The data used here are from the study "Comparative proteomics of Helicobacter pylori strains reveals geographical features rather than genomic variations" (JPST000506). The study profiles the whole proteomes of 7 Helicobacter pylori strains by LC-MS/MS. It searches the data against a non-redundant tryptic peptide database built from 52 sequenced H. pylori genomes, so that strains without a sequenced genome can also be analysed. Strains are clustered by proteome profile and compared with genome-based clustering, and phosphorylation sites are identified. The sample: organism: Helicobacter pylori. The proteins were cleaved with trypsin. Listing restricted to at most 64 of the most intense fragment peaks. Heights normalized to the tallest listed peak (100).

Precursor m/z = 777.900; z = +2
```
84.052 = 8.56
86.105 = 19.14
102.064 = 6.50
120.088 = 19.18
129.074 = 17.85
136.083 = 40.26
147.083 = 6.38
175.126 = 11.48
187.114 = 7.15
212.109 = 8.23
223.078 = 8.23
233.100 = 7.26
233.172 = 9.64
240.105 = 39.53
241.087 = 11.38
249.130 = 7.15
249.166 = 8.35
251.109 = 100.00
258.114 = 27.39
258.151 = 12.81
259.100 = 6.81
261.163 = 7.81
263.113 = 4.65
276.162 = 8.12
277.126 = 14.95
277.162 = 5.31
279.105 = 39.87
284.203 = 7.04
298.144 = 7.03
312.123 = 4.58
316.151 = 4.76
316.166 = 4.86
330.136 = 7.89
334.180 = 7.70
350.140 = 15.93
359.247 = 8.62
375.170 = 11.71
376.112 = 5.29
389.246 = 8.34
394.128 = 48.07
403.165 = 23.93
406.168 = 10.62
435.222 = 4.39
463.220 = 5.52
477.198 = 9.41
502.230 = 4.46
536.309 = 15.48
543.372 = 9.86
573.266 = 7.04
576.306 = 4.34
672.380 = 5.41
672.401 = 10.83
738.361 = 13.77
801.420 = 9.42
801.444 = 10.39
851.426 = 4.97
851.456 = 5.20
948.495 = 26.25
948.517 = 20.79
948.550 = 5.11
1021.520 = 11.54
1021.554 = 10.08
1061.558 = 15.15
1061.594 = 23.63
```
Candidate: EQYLGLLSDFLEK [90%]
Modifications: none
Formula: C72H111N15O23
Bond coverage: 5 of 12
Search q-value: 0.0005
Precursor neutral mass: 1553.785 Da
Assignments:
m/z 389.246: y3
m/z 403.165: b3-H2O
m/z 536.309: y4
m/z 573.266: b5-H2O
m/z 738.361: y6
m/z 851.456: y7
m/z 1021.554: y9
Probable co-eluting peptide: DYDVLFEEAIALR, charge 2, m/z 777.39; its peaks: b3 394.128, y6 672.401, y7 801.444, y8 948.517, y9 1061.594